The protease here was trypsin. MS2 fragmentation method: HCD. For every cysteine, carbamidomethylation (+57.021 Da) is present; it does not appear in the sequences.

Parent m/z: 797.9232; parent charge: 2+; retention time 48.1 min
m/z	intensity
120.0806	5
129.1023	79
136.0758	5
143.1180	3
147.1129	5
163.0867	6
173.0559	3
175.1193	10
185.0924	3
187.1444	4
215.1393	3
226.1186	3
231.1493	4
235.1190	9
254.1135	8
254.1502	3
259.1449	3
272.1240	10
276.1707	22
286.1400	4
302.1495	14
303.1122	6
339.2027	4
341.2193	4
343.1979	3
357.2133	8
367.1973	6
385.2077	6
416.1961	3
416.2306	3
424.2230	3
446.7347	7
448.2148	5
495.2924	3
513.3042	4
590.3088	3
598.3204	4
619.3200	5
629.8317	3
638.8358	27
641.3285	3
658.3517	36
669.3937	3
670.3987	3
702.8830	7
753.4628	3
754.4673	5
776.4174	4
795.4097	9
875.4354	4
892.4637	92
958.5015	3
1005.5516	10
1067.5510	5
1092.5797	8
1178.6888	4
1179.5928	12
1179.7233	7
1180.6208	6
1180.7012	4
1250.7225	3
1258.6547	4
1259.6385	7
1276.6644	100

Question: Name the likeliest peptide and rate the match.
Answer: (+43.01)-FKPSSLPHPLEGSR (prob. 0.99)

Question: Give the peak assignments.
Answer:
120.0806	F immonium
163.0867	a1
175.1193	y1
185.0924	int(PS)
235.1190	int(PH)
254.1135	int(PSS-H2O)
272.1240	int(PSS)
302.1495	b2-NH3
385.2077	int(PSSL)
416.2306	b3
446.7347	y8++
448.2148	y4
590.3088	y11++
619.3200	int(PSSLPH)
629.8317	b11-H2O++
638.8358	b11++
641.3285	y6-NH3
658.3517	y6
702.8830	y13++
795.4097	y7
875.4354	y8-NH3
892.4637	y8
1005.5516	y9
1092.5797	y10
1258.6547	b11-H2O
1259.6385	b11-NH3
1276.6644	b11

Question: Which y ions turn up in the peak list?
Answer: y1, y4, y6, y7, y8, y9, y10, y11 and y13.